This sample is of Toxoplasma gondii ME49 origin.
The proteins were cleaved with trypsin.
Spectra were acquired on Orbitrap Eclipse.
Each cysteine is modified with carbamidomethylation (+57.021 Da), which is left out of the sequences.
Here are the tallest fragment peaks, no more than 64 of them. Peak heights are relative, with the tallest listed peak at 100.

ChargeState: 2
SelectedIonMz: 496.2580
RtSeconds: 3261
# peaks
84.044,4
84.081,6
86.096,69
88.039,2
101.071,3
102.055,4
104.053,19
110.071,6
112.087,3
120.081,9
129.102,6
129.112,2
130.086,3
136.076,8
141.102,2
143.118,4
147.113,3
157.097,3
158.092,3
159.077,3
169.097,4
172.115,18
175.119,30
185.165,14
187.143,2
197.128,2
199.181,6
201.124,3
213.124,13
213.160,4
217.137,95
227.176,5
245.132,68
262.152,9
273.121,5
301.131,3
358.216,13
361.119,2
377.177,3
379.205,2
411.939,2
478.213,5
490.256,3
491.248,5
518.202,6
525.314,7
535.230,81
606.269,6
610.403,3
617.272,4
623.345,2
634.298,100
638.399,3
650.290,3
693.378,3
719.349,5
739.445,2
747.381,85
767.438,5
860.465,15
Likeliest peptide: MLIVGGMDR [almost certain, 99%]
PTMs: none
Formula: C41H74N12O12S2
Calculated mass: 990.4991 Da
Mass error: +2.4 ppm
Matched intensity: 80%
Cleavages seen: 6 of 8
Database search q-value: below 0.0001
Protein match: Lysine--tRNA ligase (TGME49_205710, S8F2I2)
Protein positions: 365-373
Order not shown by the fragments: G6-D8
Marked peaks: 175.119: y1; 478.213: y4; 535.230: y5; 634.298: y6; 747.381: y7; 860.465: y8; 245.132: b2; 358.216: b3; 158.092: y1-NH3; 273.121: y2-NH3; 518.202: y5-NH3; 617.272: y6-NH3; 217.137: a2; 129.102: internal-VG-CO; 157.097: internal-VG; 185.165: internal-IV-CO; 199.181: internal-LI-CO; 213.160: internal-IV; 227.176: internal-LI; 361.119: internal-GGMD; 86.096: imm. L/I; 88.039: imm. D; 104.053: imm. M; 112.087: imm. R-NH3; 129.112: imm. R
Probably mixed in: LRSPALELDMQGR, charge 3, m/z 495.93; its peaks: 525.314: b5; 606.269: y5; 638.399: b6; 719.349: y6; 767.438: b7